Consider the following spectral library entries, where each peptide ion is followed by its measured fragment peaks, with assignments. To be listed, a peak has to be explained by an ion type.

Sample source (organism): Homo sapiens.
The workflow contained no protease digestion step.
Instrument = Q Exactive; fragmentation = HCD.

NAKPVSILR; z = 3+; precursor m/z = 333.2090
158.092 15 a2
175.119 36 y1
270.193 17 y2-H2O
271.176 13 y2-NH3
288.203 100 y2
297.156 14 b3-NH3
342.723 17 y6++
401.287 39 y3
488.318 73 y4
684.440 37 y6
Confidence: 0.99

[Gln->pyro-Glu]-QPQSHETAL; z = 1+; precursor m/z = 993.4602
110.071 11 immonium H
197.103 2 internal SH-CO
225.098 3 internal SH
267.108 7 internal HE
337.150 3 b3
354.140 3 internal SHE
368.155 2 internal HET
424.183 2 b4
439.192 2 internal HETA
455.187 2 internal SHET
533.246 33 a5
543.230 22 b5-H2O
552.276 4 y5-H2O
561.240 59 b5
570.287 18 y5
639.307 2 y6-H2O
657.319 10 y6
662.288 22 a6
672.272 4 b6-H2O
690.283 100 b6
763.336 8 a7
773.320 26 b7-H2O
785.377 3 y7
791.330 70 b7
834.372 6 a8
844.357 39 b8-H2O
862.367 59 b8
975.451 46 p-H2O
Confidence: 0.99

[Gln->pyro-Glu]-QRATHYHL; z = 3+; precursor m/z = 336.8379
110.071 100 immonium H
132.102 23 y1
136.075 19 immonium Y
268.140 5 b2
269.161 5 y2
273.135 7 internal HY-CO
289.146 7 b5++
301.129 10 internal HY
330.834 3 p-H2O+++
339.179 7 b3
412.232 3 a4
432.224 4 y3
439.207 7 b7++
440.226 5 b4
549.289 3 a5
577.284 18 b5
712.352 17 a6
740.347 25 b6
Confidence: 0.99

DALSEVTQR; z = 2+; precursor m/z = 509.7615
159.076 26 a2
175.119 10 y1
187.071 38 b2
300.155 9 b3
404.225 15 y3
503.293 22 y4
632.336 27 y5
719.367 100 y6
832.451 18 y7
Confidence: 0.99